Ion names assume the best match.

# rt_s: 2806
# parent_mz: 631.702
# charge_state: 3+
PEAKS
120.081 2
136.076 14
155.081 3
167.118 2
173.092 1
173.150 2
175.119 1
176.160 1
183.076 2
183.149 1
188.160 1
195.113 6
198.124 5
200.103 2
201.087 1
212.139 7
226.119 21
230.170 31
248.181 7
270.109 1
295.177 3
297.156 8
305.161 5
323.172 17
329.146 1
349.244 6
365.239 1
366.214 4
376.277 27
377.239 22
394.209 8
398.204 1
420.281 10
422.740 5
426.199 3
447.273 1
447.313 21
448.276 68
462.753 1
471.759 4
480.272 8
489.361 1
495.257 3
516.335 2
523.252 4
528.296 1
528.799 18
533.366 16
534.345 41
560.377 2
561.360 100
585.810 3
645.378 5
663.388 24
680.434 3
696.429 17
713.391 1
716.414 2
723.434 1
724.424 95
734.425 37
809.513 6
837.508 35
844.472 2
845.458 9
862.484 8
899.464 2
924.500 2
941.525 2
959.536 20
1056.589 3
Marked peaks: y1 376.277 | y2 447.313 | y3 534.345 | y4 663.388 | y5 734.425 | y6 862.484 | y7 959.536 | y7++ 480.272 | y8 1056.589 | y8++ 528.799 | b1 377.239 | b2 448.276 | b3 561.360 | b4 724.424 | b5 837.508 | y3-H2O 516.335 | y4-H2O 645.378 | y5-H2O 716.414 | y6-H2O 844.472 | y6-NH3 845.458 | y6-H2O++ 422.740 | y7-H2O 941.525 | y7-NH3++ 471.759 | a1 349.244 | a2 420.281 | a3 533.366 | a4 696.429 | a5 809.513 | PP-CO internal 167.118 | AE-CO internal 173.092 | AE-H2O internal 183.076 | PP internal 195.113 | PQ-CO internal 198.124 | QA internal 200.103 | AE internal 201.087 | PQ internal 226.119 | PQA internal 297.156 | PPQ internal 323.172 | QAE internal 329.146 | PPQA internal 394.209 | PQAE internal 426.199 | PPQAE internal 523.252 | imm F 120.081 | imm Y 136.076 | intact tag 230.170
Top hit: [+229.1629]-FAIYLPPQAESAK[+229.1629]
Reliability: high, 99%
Modified residues: a TMT 6/10/11-plex tag on the N-terminus and a TMT 6/10/11-plex tag on K13 | Formula: C84[13C]8H143N17[15N]2O23 | Monoisotopic mass: 1892.0813 Da | Matched intensity: 92% | Bonds covered: 12 of 12 | Protein: S-formylglutathione hydrolase (Esd, B0BNE5) | Species: Rattus norvegicus | Neutral mass: 1892.084 Da | Residues whose order the peaks leave open: none

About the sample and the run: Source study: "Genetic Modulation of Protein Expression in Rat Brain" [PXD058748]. The biological source of the sample is Rattus norvegicus. Enzymatic digestion was performed using trypsin. How were the spectra acquired? On Orbitrap Fusion, using HCD.